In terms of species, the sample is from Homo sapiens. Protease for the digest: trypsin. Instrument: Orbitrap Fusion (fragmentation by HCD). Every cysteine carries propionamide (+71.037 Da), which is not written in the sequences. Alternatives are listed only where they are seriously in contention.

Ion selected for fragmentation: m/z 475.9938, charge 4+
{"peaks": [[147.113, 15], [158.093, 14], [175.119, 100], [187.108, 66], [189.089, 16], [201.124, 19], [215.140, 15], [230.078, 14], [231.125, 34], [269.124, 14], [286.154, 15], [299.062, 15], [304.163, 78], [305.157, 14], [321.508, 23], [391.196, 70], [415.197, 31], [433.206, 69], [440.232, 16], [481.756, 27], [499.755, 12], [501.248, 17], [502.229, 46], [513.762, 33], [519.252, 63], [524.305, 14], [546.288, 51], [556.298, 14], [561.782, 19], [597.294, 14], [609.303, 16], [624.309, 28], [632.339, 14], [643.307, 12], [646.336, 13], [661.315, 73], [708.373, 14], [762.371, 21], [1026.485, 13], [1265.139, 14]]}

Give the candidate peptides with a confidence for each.
KHVEDVGKNDFLQSER (99%)

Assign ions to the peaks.
158.093 [y1-NH3] | 175.119 [y1] | 230.078 [ND internal] | 286.154 [y2-H2O] | 304.163 [y2] | 305.157 [b5++] | 391.196 [y3] | 415.197 [GKND internal] | 501.248 [y4-H2O] | 502.229 [y4-NH3] | 519.252 [y4] | 561.782 [b10++] | 597.294 [y10++] | 609.303 [b5] | 632.339 [y5] | 708.373 [b6] | 762.371 [y6-NH3]

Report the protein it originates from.
Dystonin (DST, Q03001), residues 3067 to 3082.

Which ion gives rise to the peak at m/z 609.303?
m/z: 609.303 | Ion: b5 | Description: the first 5 residues (KHVED), charge 1+

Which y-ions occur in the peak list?
y1, y2, y3, y4, y5 and y10.

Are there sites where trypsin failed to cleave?
Uncut after K1 and K8; total 2.